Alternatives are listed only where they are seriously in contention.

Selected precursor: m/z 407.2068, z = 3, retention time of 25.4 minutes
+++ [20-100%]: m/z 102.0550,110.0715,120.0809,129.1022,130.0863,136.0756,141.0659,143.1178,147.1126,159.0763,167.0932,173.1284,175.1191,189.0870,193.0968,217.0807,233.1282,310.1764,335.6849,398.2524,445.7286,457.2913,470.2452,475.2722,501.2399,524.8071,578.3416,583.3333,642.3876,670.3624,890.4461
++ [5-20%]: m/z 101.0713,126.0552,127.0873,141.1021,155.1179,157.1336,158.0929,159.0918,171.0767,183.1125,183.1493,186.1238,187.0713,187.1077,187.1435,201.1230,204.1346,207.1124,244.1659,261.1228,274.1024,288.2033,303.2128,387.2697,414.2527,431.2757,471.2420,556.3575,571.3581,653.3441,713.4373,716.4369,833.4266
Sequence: LSEGYSIH(cam)TR
Match probability: 75%
Precursor neutral mass: 1218.599 Da
Labelled peaks: {"Imm-E": 102.06, "Imm-H": 110.07, "Imm-Y": 136.08, "y(1)-NH3": 158.09, "a(2)": 173.13, "y(1)": 175.12, "b(2)-H2O": 183.11, "b(2)": 201.12, "SEG internal": 274.10, "y(5) 2+": 335.68, "y(7) 2+": 445.73, "y(3)": 470.25, "y(8)-H2O 2+": 501.24, "y(4)": 583.33, "y(5)": 670.36, "y(6)": 833.43, "y(7)": 890.45}

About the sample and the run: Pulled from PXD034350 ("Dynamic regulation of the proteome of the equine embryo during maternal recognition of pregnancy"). The sample derives from Equus caballus. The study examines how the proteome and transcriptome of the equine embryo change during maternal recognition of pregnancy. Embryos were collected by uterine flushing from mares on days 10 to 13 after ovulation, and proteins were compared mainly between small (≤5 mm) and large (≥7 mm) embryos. Conditions of this sample: material: embryo (conceptus). Peptides were produced with trypsin as the protease. Acquisition details: instrument Q Exactive HF, fragmentation HCD.